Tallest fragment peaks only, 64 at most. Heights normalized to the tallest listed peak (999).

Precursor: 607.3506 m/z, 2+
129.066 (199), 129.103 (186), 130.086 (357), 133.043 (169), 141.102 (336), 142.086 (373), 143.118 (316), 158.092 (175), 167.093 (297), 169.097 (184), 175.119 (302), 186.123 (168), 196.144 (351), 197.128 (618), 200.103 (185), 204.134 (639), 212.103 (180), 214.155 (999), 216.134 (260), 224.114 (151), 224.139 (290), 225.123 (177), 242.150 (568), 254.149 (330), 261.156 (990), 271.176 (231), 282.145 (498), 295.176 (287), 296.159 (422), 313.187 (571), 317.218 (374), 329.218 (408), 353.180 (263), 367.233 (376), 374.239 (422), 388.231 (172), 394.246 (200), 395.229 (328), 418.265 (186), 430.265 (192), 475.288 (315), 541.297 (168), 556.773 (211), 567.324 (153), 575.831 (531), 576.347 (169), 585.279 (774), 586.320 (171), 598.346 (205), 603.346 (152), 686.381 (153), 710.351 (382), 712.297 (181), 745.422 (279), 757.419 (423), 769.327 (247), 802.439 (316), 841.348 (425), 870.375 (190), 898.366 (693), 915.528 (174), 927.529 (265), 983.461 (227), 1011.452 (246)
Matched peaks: {"a2": 214.155, "b2-H2O": 224.139, "b2-NH3": 225.123, "b2": 242.150, "y2": 261.156, "b3-H2O": 295.176, "b3-NH3": 296.159, "b3": 313.187, "y3": 374.239, "b4-H2O": 394.246, "b4-NH3": 395.229, "y4": 475.288, "y5-NH3": 586.320, "precursor-H2O++": 598.346, "y5": 603.346, "y7": 802.439}
Hits:
1. QLAVAQQTLKN, probability 99%
Calculated monoisotopic mass: 1212.6826 Da
Precursor error: +3.3 ppm
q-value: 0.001
Protein match: Filensin (BFSP1, Q12934)
Taxon: Homo sapiens
Termini: one end was not made by the enzyme

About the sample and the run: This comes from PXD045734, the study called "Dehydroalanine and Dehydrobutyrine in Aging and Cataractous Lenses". The sample comes from Homo sapiens. Recorded for this sample: material: lens fiber cells; extract: urea-insoluble fraction; lens region: cortex. The digestion used trypsin. The fragmentation method was HCD, and the measurements were made on Q Exactive.